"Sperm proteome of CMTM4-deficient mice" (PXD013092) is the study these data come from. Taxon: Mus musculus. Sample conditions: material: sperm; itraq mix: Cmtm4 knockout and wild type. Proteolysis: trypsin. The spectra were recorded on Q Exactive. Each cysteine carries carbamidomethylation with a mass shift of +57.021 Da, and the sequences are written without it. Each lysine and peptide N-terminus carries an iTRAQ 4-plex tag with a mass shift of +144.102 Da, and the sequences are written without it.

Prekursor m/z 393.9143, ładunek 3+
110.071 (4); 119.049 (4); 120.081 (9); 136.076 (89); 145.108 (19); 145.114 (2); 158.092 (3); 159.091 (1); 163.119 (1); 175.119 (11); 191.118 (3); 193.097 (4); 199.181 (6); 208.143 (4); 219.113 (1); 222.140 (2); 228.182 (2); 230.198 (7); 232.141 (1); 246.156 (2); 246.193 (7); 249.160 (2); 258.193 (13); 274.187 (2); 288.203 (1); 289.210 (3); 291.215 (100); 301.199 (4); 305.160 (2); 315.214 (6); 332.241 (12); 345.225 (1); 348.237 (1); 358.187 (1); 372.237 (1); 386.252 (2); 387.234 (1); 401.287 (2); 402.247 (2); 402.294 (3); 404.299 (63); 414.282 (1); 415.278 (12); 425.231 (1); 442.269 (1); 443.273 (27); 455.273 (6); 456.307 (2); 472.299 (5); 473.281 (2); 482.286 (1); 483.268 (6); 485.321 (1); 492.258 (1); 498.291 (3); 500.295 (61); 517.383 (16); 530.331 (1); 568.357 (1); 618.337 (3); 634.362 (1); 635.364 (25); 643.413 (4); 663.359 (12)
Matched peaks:
* 291.215 = y1 +K
* 404.299 = y2 +I
* 517.383 = y3 +L
* 258.193 = b1 +I
* 315.214 = b2 +G
* 443.273 = b3 +Q
* 500.295 = b4 +G
* 663.359 = b5 +Y
* 274.187 = y1-NH3
* 482.286 = b4-H2O
* 483.268 = b4-NH3
* 230.198 = a1
* 415.278 = a3
* 472.299 = a4
* 635.364 = a5
* 136.076 = Imm-Y
* 145.108 = cleaved tag
Likeliest peptide: IGQGYLIK
P(correct): 99%
Modifications: only the fixed ones | Mass error: -4.7 ppm | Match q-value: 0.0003 | Protein match: Large ribosomal subunit protein uL3 (Rpl3, P27659) | Protein positions: 287-294 | Protein's organism: Mus musculus | Precursor neutral mass: 1178.721 Da